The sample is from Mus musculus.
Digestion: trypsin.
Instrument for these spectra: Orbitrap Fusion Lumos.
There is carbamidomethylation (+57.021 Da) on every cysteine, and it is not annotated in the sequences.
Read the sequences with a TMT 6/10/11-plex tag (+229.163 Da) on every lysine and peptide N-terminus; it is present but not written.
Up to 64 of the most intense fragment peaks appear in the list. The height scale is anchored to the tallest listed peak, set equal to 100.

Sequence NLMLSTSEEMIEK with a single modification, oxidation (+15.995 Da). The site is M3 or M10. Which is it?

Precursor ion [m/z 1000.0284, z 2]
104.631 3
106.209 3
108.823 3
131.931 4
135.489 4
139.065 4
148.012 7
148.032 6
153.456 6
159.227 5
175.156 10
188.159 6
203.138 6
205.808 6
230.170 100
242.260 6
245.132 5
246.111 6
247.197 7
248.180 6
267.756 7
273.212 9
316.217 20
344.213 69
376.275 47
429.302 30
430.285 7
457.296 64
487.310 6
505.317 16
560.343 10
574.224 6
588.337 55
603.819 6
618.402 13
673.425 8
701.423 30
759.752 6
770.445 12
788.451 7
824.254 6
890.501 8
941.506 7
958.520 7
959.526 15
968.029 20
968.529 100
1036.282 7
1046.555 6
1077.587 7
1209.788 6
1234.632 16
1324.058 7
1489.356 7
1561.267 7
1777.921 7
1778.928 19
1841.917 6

The modification is assigned to M10: NLMLSTSEEM[+15.9949]IEK. The observation of b3 at 588.337, b4 at 701.423 and b5 at 788.451 is consistent with M10 and inconsistent with M3.

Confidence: 99%
Peak annotations: intact tag at 230.170 | int(LM) at 245.132 | a1 at 316.217 | b1 at 344.213 | y1 at 376.275 | a2 at 429.302 | b2 at 457.296 | y2-H2O at 487.310 | y2 at 505.317 | a3 at 560.343 | b3 at 588.337 | y3 at 618.402 | a4 at 673.425 | b4 at 701.423 | b5-H2O at 770.445 | b5 at 788.451 | b7-H2O at 958.520 | y6-CH4SO at 959.526 | precursor-CH4SO 2+ at 968.029 | y7-CH4SO at 1046.555 | y9-CH4SO at 1234.632